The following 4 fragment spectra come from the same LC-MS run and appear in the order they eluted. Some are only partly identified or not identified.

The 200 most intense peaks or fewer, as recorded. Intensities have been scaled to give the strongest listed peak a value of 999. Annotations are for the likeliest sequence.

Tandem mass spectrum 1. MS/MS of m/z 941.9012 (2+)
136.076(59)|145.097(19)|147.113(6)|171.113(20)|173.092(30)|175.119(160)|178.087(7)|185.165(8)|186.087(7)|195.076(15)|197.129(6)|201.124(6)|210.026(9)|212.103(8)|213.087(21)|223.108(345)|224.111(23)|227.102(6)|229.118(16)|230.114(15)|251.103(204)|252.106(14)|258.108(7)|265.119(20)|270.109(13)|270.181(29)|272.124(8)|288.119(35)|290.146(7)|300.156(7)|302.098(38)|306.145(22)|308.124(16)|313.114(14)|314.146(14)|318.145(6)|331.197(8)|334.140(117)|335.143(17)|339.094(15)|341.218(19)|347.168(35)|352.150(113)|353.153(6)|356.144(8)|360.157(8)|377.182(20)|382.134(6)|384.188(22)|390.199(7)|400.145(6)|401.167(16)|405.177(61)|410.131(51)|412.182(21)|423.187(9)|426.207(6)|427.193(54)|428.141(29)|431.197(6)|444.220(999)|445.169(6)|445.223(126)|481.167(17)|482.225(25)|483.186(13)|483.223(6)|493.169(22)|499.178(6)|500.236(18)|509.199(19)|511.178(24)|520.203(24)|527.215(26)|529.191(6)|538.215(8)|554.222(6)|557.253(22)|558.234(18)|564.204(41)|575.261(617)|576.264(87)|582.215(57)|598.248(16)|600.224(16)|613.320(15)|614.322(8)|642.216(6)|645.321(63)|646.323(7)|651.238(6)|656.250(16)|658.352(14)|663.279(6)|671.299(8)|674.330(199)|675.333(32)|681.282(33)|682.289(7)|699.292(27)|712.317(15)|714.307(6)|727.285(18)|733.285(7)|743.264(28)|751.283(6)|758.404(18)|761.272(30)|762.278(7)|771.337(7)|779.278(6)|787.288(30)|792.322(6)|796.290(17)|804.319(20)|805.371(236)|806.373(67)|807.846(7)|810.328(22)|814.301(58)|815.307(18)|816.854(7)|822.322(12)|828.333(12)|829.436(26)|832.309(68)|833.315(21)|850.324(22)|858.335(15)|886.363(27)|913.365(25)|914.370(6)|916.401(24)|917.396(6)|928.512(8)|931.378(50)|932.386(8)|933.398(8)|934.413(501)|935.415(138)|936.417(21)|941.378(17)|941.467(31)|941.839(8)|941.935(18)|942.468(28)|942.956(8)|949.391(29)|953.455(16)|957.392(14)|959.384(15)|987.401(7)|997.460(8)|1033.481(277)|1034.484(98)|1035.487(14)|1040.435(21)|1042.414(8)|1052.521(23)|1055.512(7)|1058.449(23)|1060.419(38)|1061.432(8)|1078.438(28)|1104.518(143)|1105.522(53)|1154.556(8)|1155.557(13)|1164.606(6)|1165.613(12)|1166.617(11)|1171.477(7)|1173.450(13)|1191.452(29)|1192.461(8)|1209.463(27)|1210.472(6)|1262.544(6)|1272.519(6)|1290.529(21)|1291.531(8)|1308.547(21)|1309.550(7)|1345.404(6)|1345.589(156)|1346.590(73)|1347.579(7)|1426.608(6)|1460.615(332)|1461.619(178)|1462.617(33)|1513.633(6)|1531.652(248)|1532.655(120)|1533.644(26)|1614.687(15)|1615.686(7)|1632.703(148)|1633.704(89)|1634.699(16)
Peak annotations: y1 +R at 175.12, y2 +D at 290.15, y3 +G at 347.17, y4 +P at 444.22, y5 +M at 575.26, y6 +V at 674.33, y7 +M at 805.37, y8 +E at 934.41, y9 +V at 1033.48, y10 +A at 1104.52, y13 +D[-18.0106]GS at 1345.59, y14 +D at 1460.62, y15 +A at 1531.65, y16 +T at 1632.70, y16(2+) at 816.85, b2 +SY at 251.10, b3 +T at 352.15, b4 +A at 423.19, b5 +D at 538.22, b8 +D[-18.0106]GS at 779.28, b9 +A at 850.32, b10 +V at 949.39, b11 +E at 1078.44, b12 +M at 1209.46, b13 +V at 1308.55, y4-H2O at 426.21, y4-NH3 at 427.19, y5-H2O at 557.25, y5-NH3 at 558.23, y8-H2O at 916.40, y15-H2O at 1513.63, y16-H2O at 1614.69, y16-H2O(2+) at 807.85, b3-H2O at 334.14, b4-H2O at 405.18, b5-H2O at 520.20, b8-H2O at 761.27, b9-H2O at 832.31, b10-H2O at 931.38, b11-H2O at 1060.42, b13-H2O at 1290.53, a2 at 223.11, a9 at 822.32, internal TA-CO at 145.10, internal AV at 171.11, internal TA at 173.09, internal VE-CO at 201.12, internal VE at 229.12, internal YT at 265.12, internal PGD at 270.11, internal TAD at 288.12, internal AVE at 300.16, internal D[-18.0106]GSA at 313.11, internal VEM at 360.16, internal AVEM at 431.20, immonium Y at 136.08, a2 isotope at 224.11, b2 isotope at 252.11, b3-H2O isotope at 335.14, b3 isotope at 353.15, y4 isotope at 445.22, y5 isotope at 576.26, y6 isotope at 675.33, b8-H2O isotope at 762.28, y7 isotope at 806.37, b9-H2O isotope at 833.32, y8-H2O isotope at 917.40, b10-H2O isotope at 932.39, y8 isotope at 935.42, y8 2nd isotope at 936.42, y9 isotope at 1034.48, y9 2nd isotope at 1035.49, y10 isotope at 1105.52, b12 isotope at 1210.47, b13-H2O isotope at 1291.53, b13 isotope at 1309.55, y13 isotope at 1346.59, y14 isotope at 1461.62, y14 2nd isotope at 1462.62, y15 isotope at 1532.66, y16-H2O isotope at 1615.69, y16 isotope at 1633.70, y16 2nd isotope at 1634.70
Possible identities:
#1 SYTADD[-18.0106]GSAVEMVMPGDR, probability 0.75
#2 SYTADDGS[-18.0106]AVEMVMPGDR, probability 0.10
Same sequence; the site is what is uncertain.
Protein's organism: Synechocystis sp.

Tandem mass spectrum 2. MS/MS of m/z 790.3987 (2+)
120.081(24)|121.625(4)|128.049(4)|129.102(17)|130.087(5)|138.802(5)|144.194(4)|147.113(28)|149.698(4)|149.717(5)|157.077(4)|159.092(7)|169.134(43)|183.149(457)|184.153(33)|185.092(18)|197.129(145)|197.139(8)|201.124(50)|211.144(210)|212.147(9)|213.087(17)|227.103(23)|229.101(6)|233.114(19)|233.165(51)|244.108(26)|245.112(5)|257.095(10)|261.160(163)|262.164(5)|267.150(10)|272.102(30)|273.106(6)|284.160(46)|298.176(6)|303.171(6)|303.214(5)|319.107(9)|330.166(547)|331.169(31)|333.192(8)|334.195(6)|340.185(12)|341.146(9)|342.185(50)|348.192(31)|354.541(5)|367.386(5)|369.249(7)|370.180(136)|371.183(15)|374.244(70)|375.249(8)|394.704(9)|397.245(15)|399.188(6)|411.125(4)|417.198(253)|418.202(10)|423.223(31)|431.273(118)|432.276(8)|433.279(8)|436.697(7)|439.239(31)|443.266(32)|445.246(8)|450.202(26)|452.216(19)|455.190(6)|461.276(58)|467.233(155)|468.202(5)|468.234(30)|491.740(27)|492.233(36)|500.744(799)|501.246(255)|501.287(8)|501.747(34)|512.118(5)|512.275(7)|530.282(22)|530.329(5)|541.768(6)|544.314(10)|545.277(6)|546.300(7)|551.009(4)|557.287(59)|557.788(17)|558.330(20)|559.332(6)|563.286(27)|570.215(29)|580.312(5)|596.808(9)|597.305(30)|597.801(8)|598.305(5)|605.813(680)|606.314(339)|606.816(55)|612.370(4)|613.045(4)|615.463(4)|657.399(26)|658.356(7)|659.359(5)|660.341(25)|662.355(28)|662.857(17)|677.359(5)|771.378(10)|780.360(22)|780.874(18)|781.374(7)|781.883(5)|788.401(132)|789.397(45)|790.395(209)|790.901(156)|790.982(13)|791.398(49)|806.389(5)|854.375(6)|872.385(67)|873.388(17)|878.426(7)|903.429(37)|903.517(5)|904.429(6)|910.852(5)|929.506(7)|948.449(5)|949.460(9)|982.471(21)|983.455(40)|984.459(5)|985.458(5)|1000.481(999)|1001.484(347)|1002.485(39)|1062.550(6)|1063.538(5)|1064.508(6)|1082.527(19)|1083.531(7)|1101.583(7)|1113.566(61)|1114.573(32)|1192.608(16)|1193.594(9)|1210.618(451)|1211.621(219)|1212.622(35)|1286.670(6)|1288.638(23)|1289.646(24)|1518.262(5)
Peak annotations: y1 +K at 147.11, y2 +R at 303.21, y4 +GA at 431.27, y5 +D at 546.30, y6 +N at 660.34, y7 +Q at 788.40, y7(2+) at 394.70, y8 +D at 903.43, y8(2+) at 452.22, y9 +P at 1000.48, y9(2+) at 500.74, y10 +L at 1113.57, y10(2+) at 557.29, y11 +P at 1210.62, y11(2+) at 605.81, y12(2+) +I at 662.36, b2 +C[+39.9949]L at 257.10, b3 +I at 370.18, b4 +P at 467.23, b5 +L at 580.31, y1-H2O at 129.10, y1-NH3 at 130.09, y7-NH3 at 771.38, y9-H2O at 982.47, y9-NH3 at 983.46, y9-H2O(2+) at 491.74, y9-NH3(2+) at 492.23, y11-H2O at 1192.61, y11-NH3 at 1193.59, y11-H2O(2+) at 596.81, y11-NH3(2+) at 597.31, a2 at 229.10, a3 at 342.19, a4 at 439.24, precursor(2+) at 790.40, internal IP-CO at 183.15, internal PD-CO at 185.09, internal IP at 211.14, internal PD at 213.09, internal PDQ at 341.15, internal PLPD at 423.22, internal PDQN at 455.19, internal PDQND at 570.22, internal IP-CO isotope at 184.15, internal IP isotope at 212.15, b3 isotope at 371.18, y4 isotope at 432.28, b4 isotope at 468.23, y9(2+) isotope at 501.25, y9(2+) 2nd isotope at 501.75, y10(2+) isotope at 557.79, y11(2+) isotope at 606.31, y11(2+) 2nd isotope at 606.82, y12(2+) isotope at 662.86, precursor(2+) isotope at 790.90, precursor(2+) 2nd isotope at 791.40, y8 isotope at 904.43, y9-NH3 isotope at 984.46, y9-NH3 2nd isotope at 985.46, y9 isotope at 1001.48, y9 2nd isotope at 1002.49, y10 isotope at 1114.57, y11 isotope at 1211.62, y11 2nd isotope at 1212.62
Possible identities:
#1 C[+39.9949]LIPLPDQNDGARK, probability 0.75

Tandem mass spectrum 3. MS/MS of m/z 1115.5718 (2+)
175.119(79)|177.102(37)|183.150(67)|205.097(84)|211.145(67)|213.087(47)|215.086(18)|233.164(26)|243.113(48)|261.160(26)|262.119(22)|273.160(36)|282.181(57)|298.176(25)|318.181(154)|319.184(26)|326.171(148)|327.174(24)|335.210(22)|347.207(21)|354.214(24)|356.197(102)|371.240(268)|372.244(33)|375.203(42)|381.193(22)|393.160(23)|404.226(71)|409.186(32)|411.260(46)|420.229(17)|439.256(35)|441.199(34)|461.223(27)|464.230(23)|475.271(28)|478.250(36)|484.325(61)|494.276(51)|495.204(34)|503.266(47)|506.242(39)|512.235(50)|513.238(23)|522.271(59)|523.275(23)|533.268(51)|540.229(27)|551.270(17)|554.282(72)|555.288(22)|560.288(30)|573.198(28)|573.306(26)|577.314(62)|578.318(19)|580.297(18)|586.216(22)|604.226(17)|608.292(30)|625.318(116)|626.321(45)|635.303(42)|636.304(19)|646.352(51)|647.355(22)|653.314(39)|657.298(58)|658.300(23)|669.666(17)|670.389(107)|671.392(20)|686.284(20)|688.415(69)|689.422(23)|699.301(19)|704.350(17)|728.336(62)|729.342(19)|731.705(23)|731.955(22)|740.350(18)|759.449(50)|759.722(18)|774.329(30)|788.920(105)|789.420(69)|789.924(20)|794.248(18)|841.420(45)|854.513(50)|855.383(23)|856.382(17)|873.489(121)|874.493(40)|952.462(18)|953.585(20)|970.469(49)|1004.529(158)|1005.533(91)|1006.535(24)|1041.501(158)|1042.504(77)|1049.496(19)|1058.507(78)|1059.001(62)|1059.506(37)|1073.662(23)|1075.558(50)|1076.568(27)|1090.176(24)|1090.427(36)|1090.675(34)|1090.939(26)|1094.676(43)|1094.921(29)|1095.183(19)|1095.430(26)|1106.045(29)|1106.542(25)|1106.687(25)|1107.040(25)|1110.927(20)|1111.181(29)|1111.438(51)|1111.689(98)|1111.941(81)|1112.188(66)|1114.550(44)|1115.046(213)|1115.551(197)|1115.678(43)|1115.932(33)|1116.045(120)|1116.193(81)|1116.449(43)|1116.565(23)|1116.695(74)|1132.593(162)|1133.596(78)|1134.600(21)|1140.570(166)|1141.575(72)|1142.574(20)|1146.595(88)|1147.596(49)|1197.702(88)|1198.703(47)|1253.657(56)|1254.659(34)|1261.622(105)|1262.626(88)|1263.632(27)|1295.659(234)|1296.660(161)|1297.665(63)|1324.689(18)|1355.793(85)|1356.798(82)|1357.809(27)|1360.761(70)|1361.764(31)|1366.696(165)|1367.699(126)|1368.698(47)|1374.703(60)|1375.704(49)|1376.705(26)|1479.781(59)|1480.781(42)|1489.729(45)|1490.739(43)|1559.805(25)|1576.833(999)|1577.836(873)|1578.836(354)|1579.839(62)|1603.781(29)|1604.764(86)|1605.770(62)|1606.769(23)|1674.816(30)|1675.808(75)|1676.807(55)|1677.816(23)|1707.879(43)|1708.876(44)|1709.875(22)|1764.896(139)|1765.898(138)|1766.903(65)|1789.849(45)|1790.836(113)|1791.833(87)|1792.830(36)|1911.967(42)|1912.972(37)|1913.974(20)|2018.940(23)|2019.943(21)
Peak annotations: y1 +R at 175.12, y3 +PV at 371.24, y4 +I at 484.33, y6 +GF at 688.42, y7 +A at 759.45, y8 +N at 873.49, y9 +M at 1004.53, y10 +Q at 1132.59, y11 +Y at 1295.66, y12 +A at 1366.70, y13 +L at 1479.78, y14 +P at 1576.83, y14(2+) at 788.92, y15 +M at 1707.88, y16 +G at 1764.90, y17 +F at 1911.97, b2 +GF at 205.10, b3 +L at 318.18, b5 +FG at 522.27, b6 +M at 653.31, y3-NH3 at 354.21, y14-NH3 at 1559.81, b6-H2O at 635.30, a2 at 177.10, a5 at 494.28, a6 at 625.32, internal PL-CO at 183.15, internal PL at 211.15, internal FL-CO at 233.16, internal FL at 261.16, internal PLA at 282.18, internal PLAYQ at 573.31, b3 isotope at 319.18, y3 isotope at 372.24, b5 isotope at 523.28, a6 isotope at 626.32, b6-H2O isotope at 636.30, y6 isotope at 689.42, y14(2+) isotope at 789.42, y14(2+) 2nd isotope at 789.92, y8 isotope at 874.49, y9 isotope at 1005.53, y9 2nd isotope at 1006.54, y10 isotope at 1133.60, y10 2nd isotope at 1134.60, y11 isotope at 1296.66, y11 2nd isotope at 1297.67, y12 isotope at 1367.70, y12 2nd isotope at 1368.70, y13 isotope at 1480.78, y14 isotope at 1577.84, y14 2nd isotope at 1578.84, y14 3rd isotope at 1579.84, y15 isotope at 1708.88, y15 2nd isotope at 1709.88, y16 isotope at 1765.90, y16 2nd isotope at 1766.90, y17 isotope at 1912.97, y17 2nd isotope at 1913.97
Possible identities:
#1 GFLFGMPLAYQMNAGFIPVR as its M+1 isotope, probability 0.99
Protein's organism: Synechocystis sp.

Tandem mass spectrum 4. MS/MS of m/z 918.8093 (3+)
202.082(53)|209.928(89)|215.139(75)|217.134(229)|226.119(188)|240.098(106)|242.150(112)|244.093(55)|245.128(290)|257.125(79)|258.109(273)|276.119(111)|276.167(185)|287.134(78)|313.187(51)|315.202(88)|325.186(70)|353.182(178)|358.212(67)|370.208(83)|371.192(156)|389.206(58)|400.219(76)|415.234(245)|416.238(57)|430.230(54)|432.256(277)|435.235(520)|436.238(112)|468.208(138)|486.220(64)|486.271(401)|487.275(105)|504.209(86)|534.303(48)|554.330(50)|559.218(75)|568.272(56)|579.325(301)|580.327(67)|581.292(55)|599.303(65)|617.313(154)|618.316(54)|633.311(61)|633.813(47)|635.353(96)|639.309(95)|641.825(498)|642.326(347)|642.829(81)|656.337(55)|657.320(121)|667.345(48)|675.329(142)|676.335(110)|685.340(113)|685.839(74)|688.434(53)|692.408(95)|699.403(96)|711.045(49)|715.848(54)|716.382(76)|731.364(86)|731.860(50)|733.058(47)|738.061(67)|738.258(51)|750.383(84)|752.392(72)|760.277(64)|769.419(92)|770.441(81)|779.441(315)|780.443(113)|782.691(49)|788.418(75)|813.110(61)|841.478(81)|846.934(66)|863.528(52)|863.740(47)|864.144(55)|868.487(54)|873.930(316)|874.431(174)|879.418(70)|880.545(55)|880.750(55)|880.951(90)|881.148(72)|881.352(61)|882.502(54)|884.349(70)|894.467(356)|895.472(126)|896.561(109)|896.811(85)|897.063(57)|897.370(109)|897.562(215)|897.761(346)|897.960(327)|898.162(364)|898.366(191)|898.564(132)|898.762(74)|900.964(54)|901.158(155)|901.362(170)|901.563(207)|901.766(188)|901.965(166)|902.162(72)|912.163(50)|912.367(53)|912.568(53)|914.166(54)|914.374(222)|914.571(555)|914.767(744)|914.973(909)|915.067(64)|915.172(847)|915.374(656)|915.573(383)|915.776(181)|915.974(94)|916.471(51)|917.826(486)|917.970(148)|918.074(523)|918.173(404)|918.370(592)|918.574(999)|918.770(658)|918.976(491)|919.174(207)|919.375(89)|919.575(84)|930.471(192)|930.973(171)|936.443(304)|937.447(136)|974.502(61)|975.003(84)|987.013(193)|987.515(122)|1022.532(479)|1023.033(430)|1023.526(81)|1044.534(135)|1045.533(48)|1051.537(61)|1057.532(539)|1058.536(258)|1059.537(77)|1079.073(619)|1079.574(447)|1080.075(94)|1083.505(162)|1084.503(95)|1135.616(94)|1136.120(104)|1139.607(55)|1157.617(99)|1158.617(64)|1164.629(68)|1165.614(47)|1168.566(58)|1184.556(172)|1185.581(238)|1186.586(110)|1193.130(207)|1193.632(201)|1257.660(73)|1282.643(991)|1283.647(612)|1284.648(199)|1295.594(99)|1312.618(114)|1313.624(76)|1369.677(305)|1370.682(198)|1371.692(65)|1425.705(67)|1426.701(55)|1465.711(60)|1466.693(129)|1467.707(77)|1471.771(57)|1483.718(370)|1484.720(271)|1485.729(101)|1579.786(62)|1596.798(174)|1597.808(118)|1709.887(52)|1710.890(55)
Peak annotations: y2 +TR at 276.17, y4 +GV at 432.26, y5 +F at 579.33, y6 +L at 692.41, y7 +S at 779.44, y8 +D at 894.47, y9 +Y at 1057.53, y10 +Q at 1185.58, y11 +P at 1282.64, y11(2+) at 641.83, y12 +S at 1369.68, y12(2+) at 685.34, y13 +N at 1483.72, y14 +L at 1596.80, y15 +L at 1709.89, b3 +SST at 276.12, b4 +I at 389.21, b7 +SQA at 675.33, b8 +I at 788.42, b10 +QQ at 1044.53, b11 +L at 1157.62, b14 +LNS at 1471.77, y3-NH3 at 358.21, y4-NH3 at 415.23, y10-NH3 at 1168.57, y11-NH3(2+) at 633.31, y13-H2O at 1465.71, y13-NH3 at 1466.69, y14-NH3 at 1579.79, y15-NH3(2+) at 846.93, y17-H2O(2+) at 974.50, b3-H2O at 258.11, b4-H2O at 371.19, b7-H2O at 657.32, internal SQA at 287.13, internal QAI at 313.19, internal IQQ at 370.21, internal ISQA at 400.22, internal TISQ at 430.23, internal PQYD at 504.21, y4-NH3 isotope at 416.24, y5 isotope at 580.33, y11-NH3(2+) isotope at 633.81, y11(2+) isotope at 642.33, y11(2+) 2nd isotope at 642.83, b7 isotope at 676.34, y12(2+) isotope at 685.84, y7 isotope at 780.44, y8 isotope at 895.47, y17-H2O(2+) isotope at 975.00, b10 isotope at 1045.53, y9 isotope at 1058.54, y9 2nd isotope at 1059.54, b11 isotope at 1158.62, y10 isotope at 1186.59, y11 isotope at 1283.65, y11 2nd isotope at 1284.65, y12 isotope at 1370.68, y12 2nd isotope at 1371.69, y13-NH3 isotope at 1467.71, y13 isotope at 1484.72, y13 2nd isotope at 1485.73, y14 isotope at 1597.81, y15 isotope at 1710.89
Possible identities:
#1 SSTISQAIQQLLNSPQYDSLFGVTR as its M+1 isotope, probability 0.99
Protein's organism: Synechocystis sp.

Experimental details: Sample source (organism): Synechocystis sp. PCC 6803 substr. GT-I. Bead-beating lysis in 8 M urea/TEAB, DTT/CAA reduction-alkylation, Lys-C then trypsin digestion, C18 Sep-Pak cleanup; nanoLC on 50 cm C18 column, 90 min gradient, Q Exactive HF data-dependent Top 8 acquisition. Recorded for this sample: strain: PCC 6803 substrain GT-I; material: cells; medium: BG-11; setting: turbidostat photobioreactor, artificial day-night light regime, 7% CO2. Peptides were generated by digestion with trypsin. Recorded with HCD fragmentation (instrument: Q Exactive HF).